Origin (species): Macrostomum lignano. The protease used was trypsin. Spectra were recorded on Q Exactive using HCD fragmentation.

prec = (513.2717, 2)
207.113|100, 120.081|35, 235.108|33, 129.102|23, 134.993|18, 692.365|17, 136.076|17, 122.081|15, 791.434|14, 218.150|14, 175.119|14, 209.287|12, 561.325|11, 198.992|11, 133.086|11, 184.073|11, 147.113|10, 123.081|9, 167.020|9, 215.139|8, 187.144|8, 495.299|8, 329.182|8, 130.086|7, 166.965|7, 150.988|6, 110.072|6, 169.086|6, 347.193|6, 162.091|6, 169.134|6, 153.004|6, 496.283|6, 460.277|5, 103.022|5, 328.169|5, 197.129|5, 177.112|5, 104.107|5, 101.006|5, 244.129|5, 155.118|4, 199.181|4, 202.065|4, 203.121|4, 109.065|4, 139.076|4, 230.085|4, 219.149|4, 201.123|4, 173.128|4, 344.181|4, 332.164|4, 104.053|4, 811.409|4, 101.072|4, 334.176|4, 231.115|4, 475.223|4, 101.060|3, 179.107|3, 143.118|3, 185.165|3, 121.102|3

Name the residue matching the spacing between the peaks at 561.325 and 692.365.
The distance between the peaks is 131.040, which fits the residue mass of methionine (M), 131.040.

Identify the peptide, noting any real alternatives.
1) SFVMTLEAK (very high)

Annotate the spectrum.
m/z 207.113: a2+
m/z 120.081: immonium F
m/z 235.108: b2+
m/z 129.102: y1-H2O+
m/z 692.365: y6+
m/z 791.434: y7+
m/z 218.150: y2+
m/z 561.325: y5+
m/z 147.113: y1+
m/z 215.139: int(TL)
m/z 187.144: int(TL-CO)
m/z 329.182: y3-H2O+
m/z 130.086: y1-NH3+
m/z 347.193: y3+
m/z 460.277: y4+
m/z 197.129: int(TL-H2O)
m/z 203.121: int(VM-CO)
m/z 201.123: y2-NH3+
m/z 344.181: int(TLE)
m/z 332.164: int(VMT)
m/z 104.053: immonium M
m/z 334.176: b3+
m/z 231.115: int(VM)
m/z 475.223: int(MTLE)